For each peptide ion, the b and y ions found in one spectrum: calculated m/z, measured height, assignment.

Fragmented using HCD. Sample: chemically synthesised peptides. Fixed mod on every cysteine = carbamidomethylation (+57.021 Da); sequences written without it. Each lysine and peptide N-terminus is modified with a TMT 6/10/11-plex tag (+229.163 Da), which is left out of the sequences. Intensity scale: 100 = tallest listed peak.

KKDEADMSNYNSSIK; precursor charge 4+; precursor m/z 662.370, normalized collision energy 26
245.184 -- 2 (y2^2);
353.909 -- 2 (b3^3);
376.276 -- 36 (y1);
389.237 -- 1 (y5^2);
458.945 -- 9 (b6^3);
470.769 -- 1 (y6^2);
489.360 -- 24 (y2);
502.625 -- 2 (b7^3);
530.360 -- 4 (b3^2);
531.636 -- 3 (b8^3);
569.650 -- 26 (b9^3);
576.392 -- 25 (y3);
624.004 -- 31 (b10^3);
662.019 -- 100 (b11^3);
663.424 -- 25 (y4);
687.913 -- 7 (b6^2);
691.029 -- 22 (b12^3);
720.040 -- 6 (b13^3);
753.434 -- 4 (b7^2);
777.467 -- 16 (y5);
796.950 -- 6 (b8^2);
853.971 -- 37 (b9^2);
935.503 -- 17 (b10^2);
940.530 -- 2 (y6);
992.524 -- 9 (b11^2);
1036.040 -- 2 (b12^2);
1079.556 -- 3 (b13^2)

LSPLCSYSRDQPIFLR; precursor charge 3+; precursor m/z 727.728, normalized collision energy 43
175.119 -- 100 (y1);
288.203 -- 12 (y2);
343.254 -- 41 (b1);
430.286 -- 74 (b2);
435.271 -- 14 (y3);
522.801 -- 2 (y8^2);
527.339 -- 4 (b3);
548.355 -- 3 (y4);
566.317 -- 2 (y9^2);
640.423 -- 26 (b4);
645.408 -- 26 (y5);
647.345 -- 2 (b9^2);
647.849 -- 3 (y10^2);
704.858 -- 16 (b10^2);
768.888 -- 22 (b11^2);
773.467 -- 32 (y6);
800.454 -- 8 (b5);
817.414 -- 6 (b12^2);
873.956 -- 4 (b13^2);
876.448 -- 5 (y14^2);
887.486 -- 7 (b6);
888.494 -- 12 (y7);
1004.032 -- 4 (b15^2)

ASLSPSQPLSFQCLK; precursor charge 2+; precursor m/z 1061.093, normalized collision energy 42
301.207 -- 58 (b1);
376.276 -- 47 (y1);
388.239 -- 100 (b2);
489.360 -- 16 (y2);
501.323 -- 43 (b3);
588.355 -- 45 (b4);
649.390 -- 16 (y3);
685.408 -- 1 (b5);
772.440 -- 7 (b6);
777.449 -- 8 (y4);
900.499 -- 11 (b7);
924.517 -- 6 (y5);
1011.549 -- 7 (y6);
1110.636 -- 1 (b9);
1124.634 -- 1 (y7);
1221.686 -- 7 (y8)

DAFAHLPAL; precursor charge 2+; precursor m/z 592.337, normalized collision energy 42
132.102 -- 2 (y1);
203.139 -- 8 (y2);
300.192 -- 23 (y3);
345.197 -- 8 (b1);
386.203 -- 12 (b5^2);
413.276 -- 1 (y4);
416.234 -- 17 (b2);
563.303 -- 51 (b3);
634.340 -- 100 (b4);
771.399 -- 14 (b5)

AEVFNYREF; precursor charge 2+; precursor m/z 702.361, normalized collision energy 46
166.086 -- 13 (y1);
301.207 -- 27 (b1);
430.250 -- 100 (b2);
451.230 -- 5 (y3);
529.318 -- 72 (b3);
614.293 -- 8 (y4);
676.387 -- 37 (b4);
728.336 -- 5 (y5);
790.430 -- 29 (b5);
875.405 -- 5 (y6);
953.493 -- 7 (b6);
974.473 -- 7 (y7);
1103.516 -- 4 (y8)

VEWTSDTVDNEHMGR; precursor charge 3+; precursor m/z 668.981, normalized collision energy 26
175.119 -- 17 (y1);
232.140 -- 21 (y2);
250.624 -- 14 (y4^2);
315.145 -- 4 (y5^2);
329.239 -- 5 (b1);
363.181 -- 26 (y3);
372.166 -- 26 (y6^2);
429.680 -- 25 (y7^2);
458.281 -- 13 (b2);
479.214 -- 18 (y8^2);
500.240 -- 32 (y4);
529.738 -- 32 (y9^2);
587.251 -- 8 (y10^2);
629.282 -- 15 (y5);
630.767 -- 9 (y11^2);
644.361 -- 32 (b3);
681.291 -- 4 (y12^2);
743.325 -- 31 (y6);
745.408 -- 36 (b4);
821.881 -- 24 (b12^2);
832.440 -- 19 (b5);
858.352 -- 100 (y7);
887.401 -- 12 (b13^2);
947.467 -- 50 (b6);
957.421 -- 26 (y8);
1048.515 -- 37 (b7);
1058.468 -- 13 (y9);
1147.583 -- 5 (b8);
1173.495 -- 10 (y10);
1260.527 -- 7 (y11);
1262.610 -- 16 (b9);
1376.653 -- 3 (b10);
1505.696 -- 6 (b11)